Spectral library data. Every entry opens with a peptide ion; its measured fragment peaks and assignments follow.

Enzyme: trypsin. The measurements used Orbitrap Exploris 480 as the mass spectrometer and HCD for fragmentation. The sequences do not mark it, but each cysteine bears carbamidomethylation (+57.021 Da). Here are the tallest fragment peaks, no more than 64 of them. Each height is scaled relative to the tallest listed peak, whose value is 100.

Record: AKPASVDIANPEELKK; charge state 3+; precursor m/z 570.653
BEGIN PEAKS
{110.071, 11};
{115.087, 5};
{120.081, 6};
{129.102, 100} y1-H2O;
{130.050, 16};
{130.086, 5} y1-NH3;
{131.081, 8};
{136.076, 5};
{141.102, 8};
{147.076, 37};
{147.113, 7} y1;
{159.076, 17};
{169.097, 10};
{175.119, 11};
{186.087, 9};
{199.180, 21};
{200.139, 12} b2;
{217.082, 5};
{226.118, 14};
{227.175, 13};
{231.113, 6};
{240.098, 4};
{256.129, 7} internal PAS;
{257.124, 7};
{258.108, 7};
{274.103, 17};
{310.151, 9};
{315.130, 8};
{343.197, 17};
{356.145, 4} internal PEE;
{357.143, 9};
{372.218, 9} y6 2+;
{375.150, 11};
{387.165, 5};
{411.198, 8};
{425.262, 7};
{469.229, 5} internal PEEL;
{470.225, 22} internal PASVD;
{480.257, 4};
{538.298, 4};
{540.240, 5};
{553.319, 5};
{557.267, 15};
{561.777, 6};
{563.294, 4};
{566.292, 5};
{581.305, 5};
{583.317, 10};
{624.357, 7};
{625.360, 7};
{652.342, 24};
{669.357, 14} b7;
{743.429, 25} y6;
{755.909, 9} y14 2+;
{756.410, 9} y14 2+ M+1;
{765.425, 12};
{782.440, 5} b8;
{857.471, 10} y7;
{866.472, 8};
{916.463, 13};
{928.509, 13} y8;
{981.500, 6};
{1156.618, 9} y10;
{1342.721, 6} y12
END PEAKS
Confidence in the match: near certain

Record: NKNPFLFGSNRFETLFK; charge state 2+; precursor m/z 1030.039
BEGIN PEAKS
{114.451, 7};
{114.506, 9};
{120.081, 9} imm(F);
{129.102, 36} y1-H2O;
{130.086, 5} y1-NH3;
{147.113, 12} y1;
{184.108, 7};
{198.124, 10};
{208.108, 12};
{209.092, 17};
{225.135, 10} b2-H2O;
{226.119, 27} b2-NH3;
{242.161, 8};
{243.145, 55} b2;
{245.129, 7} internal PF;
{253.130, 5};
{271.140, 8};
{294.181, 28} y2;
{322.151, 8};
{323.134, 6};
{339.178, 19} b3-H2O;
{340.161, 20} b3-NH3;
{357.188, 64} b3;
{359.171, 9} internal NPF;
{407.265, 8} y3;
{472.255, 6} internal NPFL;
{508.313, 15} y4;
{697.370, 5} b6-NH3;
{714.394, 11} b6;
{826.915, 6} b14 2+;
{843.446, 5} b7-H2O;
{851.951, 42} y14 2+;
{861.460, 10} b7;
{869.457, 6};
{874.946, 6} b15-NH3 2+;
{883.455, 14} b15 2+;
{900.463, 7};
{908.973, 33} y15 2+;
{956.990, 12} b16 2+;
{957.490, 15} b16 2+ M+1;
{965.993, 5};
{966.495, 7};
{973.019, 7} y16 2+;
{978.011, 5};
{978.509, 12};
{1013.022, 6};
{1021.037, 9} precursor-H2O 2+;
{1021.531, 36} precursor-NH3 2+;
{1141.601, 7} y9;
{1198.621, 40} y10;
{1328.671, 5} y11-NH3;
{1345.690, 53} y11;
{1409.722, 7};
{1458.774, 23} y12;
{1523.766, 6} a13;
{1551.773, 8} b13;
{1556.789, 6};
{1574.802, 8};
{1605.843, 10} y13;
{1684.884, 5} y14-H2O;
{1685.875, 10} y14-NH3;
{1702.895, 100} y14;
{1765.898, 7} b15;
{1816.939, 18} y15
END PEAKS
Confidence in the match: near certain

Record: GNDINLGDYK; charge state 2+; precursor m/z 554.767
BEGIN PEAKS
{110.071, 44};
{115.050, 9};
{120.081, 78};
{127.050, 42};
{129.102, 54} y1-H2O;
{130.086, 16} y1-NH3;
{136.075, 38} imm(Y);
{144.077, 7} a2;
{147.113, 36} y1;
{155.045, 29} b2-NH3;
{156.077, 8};
{172.071, 63} b2;
{175.119, 14};
{178.053, 8};
{196.071, 13};
{197.129, 9};
{198.087, 7};
{200.140, 10} internal IN-CO;
{201.123, 21} internal DI-CO;
{213.160, 8};
{228.134, 23} internal IN;
{229.118, 8} internal DI;
{230.060, 16};
{230.077, 8} internal ND;
{234.025, 7};
{269.089, 13} b3-H2O;
{270.072, 30} b3-NH3;
{280.129, 7};
{283.144, 16};
{286.139, 7} internal LGD;
{287.098, 77} b3;
{292.166, 7} y2-H2O;
{303.145, 22};
{310.176, 77} y2;
{311.140, 7};
{312.177, 13};
{337.151, 27};
{342.222, 10};
{343.161, 10} internal NDI;
{349.183, 11};
{355.161, 52};
{361.100, 20};
{371.083, 8};
{372.188, 7} a4;
{383.156, 9} b4-NH3;
{389.095, 45};
{400.182, 24} b4;
{425.202, 13} y3;
{455.265, 7};
{482.224, 57} y4;
{513.313, 12};
{536.163, 7};
{560.352, 7};
{595.308, 47} y5;
{604.365, 8};
{610.332, 8};
{611.334, 11};
{692.327, 21} y6-NH3;
{703.433, 7};
{707.420, 8};
{709.351, 100} y6;
{712.331, 8};
{822.435, 27} y7;
{937.461, 39} y8
END PEAKS
Confidence in the match: near certain